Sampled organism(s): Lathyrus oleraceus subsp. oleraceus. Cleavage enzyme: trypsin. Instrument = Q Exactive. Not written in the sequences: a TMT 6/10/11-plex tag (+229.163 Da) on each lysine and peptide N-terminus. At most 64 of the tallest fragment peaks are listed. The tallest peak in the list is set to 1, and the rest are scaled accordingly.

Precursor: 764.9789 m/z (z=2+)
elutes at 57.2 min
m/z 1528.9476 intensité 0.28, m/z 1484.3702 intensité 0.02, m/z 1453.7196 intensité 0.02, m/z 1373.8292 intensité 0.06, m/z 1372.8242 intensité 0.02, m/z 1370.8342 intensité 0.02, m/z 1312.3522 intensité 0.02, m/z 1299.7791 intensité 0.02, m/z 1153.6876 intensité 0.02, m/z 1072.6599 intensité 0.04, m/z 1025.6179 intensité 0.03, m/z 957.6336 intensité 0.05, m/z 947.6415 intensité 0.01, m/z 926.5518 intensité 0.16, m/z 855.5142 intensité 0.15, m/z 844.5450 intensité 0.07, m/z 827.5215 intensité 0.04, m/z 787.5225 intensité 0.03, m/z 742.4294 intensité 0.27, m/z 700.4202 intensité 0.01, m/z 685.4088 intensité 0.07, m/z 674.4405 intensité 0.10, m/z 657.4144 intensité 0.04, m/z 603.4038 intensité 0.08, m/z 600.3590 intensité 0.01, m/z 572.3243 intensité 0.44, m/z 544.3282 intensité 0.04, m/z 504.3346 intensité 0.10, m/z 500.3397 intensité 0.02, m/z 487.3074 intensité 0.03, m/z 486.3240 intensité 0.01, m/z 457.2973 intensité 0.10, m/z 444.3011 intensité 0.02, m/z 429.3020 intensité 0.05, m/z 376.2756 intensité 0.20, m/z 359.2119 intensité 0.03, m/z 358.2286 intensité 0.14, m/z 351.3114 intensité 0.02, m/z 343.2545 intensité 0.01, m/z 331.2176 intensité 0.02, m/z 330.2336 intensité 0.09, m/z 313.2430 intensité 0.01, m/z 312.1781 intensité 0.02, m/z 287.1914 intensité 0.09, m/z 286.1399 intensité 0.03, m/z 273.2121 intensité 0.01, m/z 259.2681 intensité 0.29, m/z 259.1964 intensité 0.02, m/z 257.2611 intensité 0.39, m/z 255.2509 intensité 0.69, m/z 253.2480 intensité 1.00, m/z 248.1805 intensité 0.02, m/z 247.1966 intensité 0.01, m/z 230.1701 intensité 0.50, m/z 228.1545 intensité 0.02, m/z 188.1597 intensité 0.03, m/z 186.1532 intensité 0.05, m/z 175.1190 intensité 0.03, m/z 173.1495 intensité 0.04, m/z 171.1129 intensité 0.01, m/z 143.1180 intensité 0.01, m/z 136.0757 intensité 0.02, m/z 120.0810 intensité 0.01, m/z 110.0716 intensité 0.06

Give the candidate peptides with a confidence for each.
GAVDLGIAVQK - near certain

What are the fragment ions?
y1 (376.2756) | y2 (504.3346) | y3 (603.4038) | y4 (674.4405) | y5 (787.5225) | y6 (844.5450) | y7 (957.6336) | y8 (1072.6599) | b1 (287.1914) | b2 (358.2286) | b3 (457.2973) | b4 (572.3243) | b5 (685.4088) | b6 (742.4294) | b7 (855.5142) | b8 (926.5518) | b9 (1025.6179) | b10 (1153.6876) | y2-H2O (486.3240) | y2-NH3 (487.3074) | y4-NH3 (657.4144) | y6-NH3 (827.5215) | a1 (259.1964) | a2 (330.2336) | a3 (429.3020) | a4 (544.3282) | p (1528.9476) | internal AVD (286.1399) | whole tag (230.1701)

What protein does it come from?
formate--tetrahydrofolate ligase (KIW84_066450, A0A9D4WI23, Pisum sativum), residues 554 to 564.

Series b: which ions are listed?
b1, b2, b3, b4, b5, b6, b7, b8, b9 and b10.